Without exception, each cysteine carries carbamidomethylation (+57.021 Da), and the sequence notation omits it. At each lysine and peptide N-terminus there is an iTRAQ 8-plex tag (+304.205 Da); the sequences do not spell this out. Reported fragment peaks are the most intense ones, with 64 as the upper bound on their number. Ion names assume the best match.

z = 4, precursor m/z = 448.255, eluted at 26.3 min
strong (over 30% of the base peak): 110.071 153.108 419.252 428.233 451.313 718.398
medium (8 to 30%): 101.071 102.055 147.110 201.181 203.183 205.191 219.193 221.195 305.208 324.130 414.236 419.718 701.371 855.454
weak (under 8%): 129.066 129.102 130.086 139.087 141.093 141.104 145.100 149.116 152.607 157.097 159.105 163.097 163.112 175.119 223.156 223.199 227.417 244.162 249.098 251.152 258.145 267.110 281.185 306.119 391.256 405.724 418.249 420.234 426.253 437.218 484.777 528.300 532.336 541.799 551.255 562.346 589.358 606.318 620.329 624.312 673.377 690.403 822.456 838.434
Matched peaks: 451.313 (y1 +K) | 822.456 (y4 +NEQ) | 420.234 (y8+++) | 419.252 (b1 +N) | 532.336 (b2 +L) | 589.358 (b3 +G) | 718.398 (b4 +E) | 855.454 (b5 +H) | 428.233 (b5++) | 484.777 (b6++ +I) | 541.799 (b7++ +N) | 606.318 (b8++ +E) | 562.346 (y2-NH3) | 690.403 (y3-H2O) | 528.300 (y6-NH3++) | 701.371 (b4-NH3) | 838.434 (b5-NH3) | 419.718 (b5-NH3++) | 391.256 (a1) | 306.119 (internal-GEH-H2O) | 324.130 (internal-GEH) | 101.071 (Q immonium) | 102.055 (E immonium) | 110.071 (H immonium) | 305.208 (tag ion)
Possible identities:
- NLGEHINEQK: 99%
Mods: only the fixed ones
Formula: C63[13C]14H128N22[15N]2O24
Theoretical neutral mass: 1788.9944 Da
Share of listed intensity explained: 54%
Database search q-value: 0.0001
Taxon: Capra hircus
Precursor neutral mass: 1788.991 Da

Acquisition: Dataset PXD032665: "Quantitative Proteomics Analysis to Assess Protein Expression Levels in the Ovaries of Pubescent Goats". The origin of the sample is Capra hircus. The sample: strain: Anhui white goat; material: ovary; itraq mix: prepubertal and pubertal ovaries. Protein cleavage by trypsin. Data acquired on Q Exactive HF.